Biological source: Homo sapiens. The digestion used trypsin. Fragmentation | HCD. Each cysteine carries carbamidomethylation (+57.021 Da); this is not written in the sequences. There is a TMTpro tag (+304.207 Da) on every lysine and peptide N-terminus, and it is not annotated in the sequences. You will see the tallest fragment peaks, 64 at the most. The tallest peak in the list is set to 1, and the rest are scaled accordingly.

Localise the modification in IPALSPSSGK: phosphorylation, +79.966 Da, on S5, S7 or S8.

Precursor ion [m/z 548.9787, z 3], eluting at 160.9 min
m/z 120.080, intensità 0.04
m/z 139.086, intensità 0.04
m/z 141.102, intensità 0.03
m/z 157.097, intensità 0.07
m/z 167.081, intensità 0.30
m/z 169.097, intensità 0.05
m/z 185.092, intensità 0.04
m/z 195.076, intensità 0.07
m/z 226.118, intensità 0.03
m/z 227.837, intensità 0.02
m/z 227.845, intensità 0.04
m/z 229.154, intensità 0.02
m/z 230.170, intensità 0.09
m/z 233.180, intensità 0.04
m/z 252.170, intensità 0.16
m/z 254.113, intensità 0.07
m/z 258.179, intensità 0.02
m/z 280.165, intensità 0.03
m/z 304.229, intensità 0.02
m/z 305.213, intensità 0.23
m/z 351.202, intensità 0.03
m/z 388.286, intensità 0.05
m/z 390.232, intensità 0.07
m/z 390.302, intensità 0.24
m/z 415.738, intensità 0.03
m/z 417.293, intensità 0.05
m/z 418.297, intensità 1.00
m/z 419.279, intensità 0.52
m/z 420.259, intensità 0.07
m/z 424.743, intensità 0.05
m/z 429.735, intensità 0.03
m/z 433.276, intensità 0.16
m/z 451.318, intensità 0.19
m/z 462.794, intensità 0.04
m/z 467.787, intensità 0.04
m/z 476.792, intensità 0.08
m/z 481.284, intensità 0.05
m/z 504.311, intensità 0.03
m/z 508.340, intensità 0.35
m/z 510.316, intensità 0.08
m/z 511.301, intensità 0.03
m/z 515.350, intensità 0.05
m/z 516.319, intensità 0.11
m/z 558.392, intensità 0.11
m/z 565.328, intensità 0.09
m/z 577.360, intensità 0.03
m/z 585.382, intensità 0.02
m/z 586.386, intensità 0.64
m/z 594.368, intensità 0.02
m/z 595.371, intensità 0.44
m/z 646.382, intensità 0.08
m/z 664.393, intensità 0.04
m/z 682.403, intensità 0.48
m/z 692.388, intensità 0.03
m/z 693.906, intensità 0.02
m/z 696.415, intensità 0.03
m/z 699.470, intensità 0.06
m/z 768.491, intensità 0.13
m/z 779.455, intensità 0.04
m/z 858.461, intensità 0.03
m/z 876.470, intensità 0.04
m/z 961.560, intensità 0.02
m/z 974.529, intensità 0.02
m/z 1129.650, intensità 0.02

So it is S5: IPALS[Phospho]PSSGK. Placement on S5 fits y5++ at 390.232, y4+ at 682.403 and y5+ at 779.455; placement on S7 does not. S5, not S8, is consistent with y5++ at 390.232, y3+ at 595.371 and y4+ at 682.403.

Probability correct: 0.99
Peaks accounted for: 141.102: PA-CO internal; 157.097: PS-CO internal; 167.081: PS-H2O internal; 169.097: PA internal; 185.092: PS internal; 305.213: tag ion; 390.232: y5++; 390.302: a1+; 418.297: b1+; 424.743: y6-H3PO4++; 451.318: y1+; 481.284: y7-H3PO4++; 508.340: y2+; 515.350: b2+; 516.319: prec-H3PO4+++; 558.392: a3+; 565.328: y9-H3PO4++; 577.360: y3-H2O+; 586.386: b3+; 595.371: y3+; 664.393: y4-H2O+; 682.403: y4+; 699.470: b4+; 768.491: b5-H3PO4+; 779.455: y5+; 961.560: y7-H3PO4+; 1129.650: y9-H3PO4+